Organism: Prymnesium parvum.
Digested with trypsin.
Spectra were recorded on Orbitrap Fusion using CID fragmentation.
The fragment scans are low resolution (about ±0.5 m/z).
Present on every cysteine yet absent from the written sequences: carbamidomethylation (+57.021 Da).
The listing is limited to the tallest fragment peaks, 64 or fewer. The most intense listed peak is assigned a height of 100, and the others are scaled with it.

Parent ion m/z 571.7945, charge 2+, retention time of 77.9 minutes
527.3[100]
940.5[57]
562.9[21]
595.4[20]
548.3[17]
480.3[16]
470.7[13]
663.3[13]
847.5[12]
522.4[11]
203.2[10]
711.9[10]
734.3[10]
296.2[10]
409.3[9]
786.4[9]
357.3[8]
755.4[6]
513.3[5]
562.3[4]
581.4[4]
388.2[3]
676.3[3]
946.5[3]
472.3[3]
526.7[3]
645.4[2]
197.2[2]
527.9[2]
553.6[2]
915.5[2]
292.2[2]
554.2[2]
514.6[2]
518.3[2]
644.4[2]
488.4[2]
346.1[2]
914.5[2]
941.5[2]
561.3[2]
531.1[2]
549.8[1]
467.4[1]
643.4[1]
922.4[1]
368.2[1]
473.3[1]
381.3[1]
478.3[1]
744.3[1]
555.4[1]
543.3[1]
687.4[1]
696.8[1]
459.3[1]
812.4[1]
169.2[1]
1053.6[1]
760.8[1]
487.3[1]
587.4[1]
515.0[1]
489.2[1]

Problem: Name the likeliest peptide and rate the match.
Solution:
1) PVVIADCGQLA, very high, 99%

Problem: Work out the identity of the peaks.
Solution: [(197.2, "b2"), (203.2, "y2"), (296.2, "b3"), (388.2, "y4"), (409.3, "b4"), (480.3, "b5"), (548.3, "y5"), (562.9, "prec-18^2+"), (595.4, "b6"), (645.4, "y6-18"), (663.3, "y6"), (734.3, "y7"), (755.4, "b7"), (847.5, "y8"), (940.5, "b9"), (941.5, "b9 isotope"), (946.5, "y9")]

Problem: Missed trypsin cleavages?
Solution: None.

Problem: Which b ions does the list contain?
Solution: b2, b3, b4, b5, b6, b7 and b9.

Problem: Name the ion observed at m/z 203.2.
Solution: That peak, m/z 203.2, is y2: the last 2 residues (LA), charge 1+.